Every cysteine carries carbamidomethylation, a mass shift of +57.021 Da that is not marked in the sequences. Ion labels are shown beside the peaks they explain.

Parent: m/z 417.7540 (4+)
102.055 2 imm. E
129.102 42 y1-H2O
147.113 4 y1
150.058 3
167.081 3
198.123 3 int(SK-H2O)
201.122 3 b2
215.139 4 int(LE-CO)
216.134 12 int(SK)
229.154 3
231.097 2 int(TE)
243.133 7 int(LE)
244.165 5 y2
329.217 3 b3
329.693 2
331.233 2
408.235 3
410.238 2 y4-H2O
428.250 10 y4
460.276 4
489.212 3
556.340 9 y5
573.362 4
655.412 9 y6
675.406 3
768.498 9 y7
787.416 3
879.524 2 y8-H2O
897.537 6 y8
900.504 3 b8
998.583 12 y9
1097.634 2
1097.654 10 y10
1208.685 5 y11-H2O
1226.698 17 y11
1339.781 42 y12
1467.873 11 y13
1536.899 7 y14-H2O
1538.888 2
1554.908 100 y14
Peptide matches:
* ISKLEVTEIVKPSPK 0.99
Mods: none
Chemical formula: C76H134N18O23
Error: -0.0 ppm
Explained intensity: 90%
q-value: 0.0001
Protein's organism: Homo sapiens

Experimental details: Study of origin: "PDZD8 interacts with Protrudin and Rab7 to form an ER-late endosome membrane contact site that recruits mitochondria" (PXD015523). The sample material stems from Homo sapiens. Sample details: strain: HCT116; material: cells; treatment: DSP crosslinking; extract: immunoprecipitation, on-bead tryptic digest. Peptides were generated by digestion with trypsin. Spectrometer: Q Exactive Plus. Where isotope peaks gave a fragment's charge, it was converted to its singly charged m/z.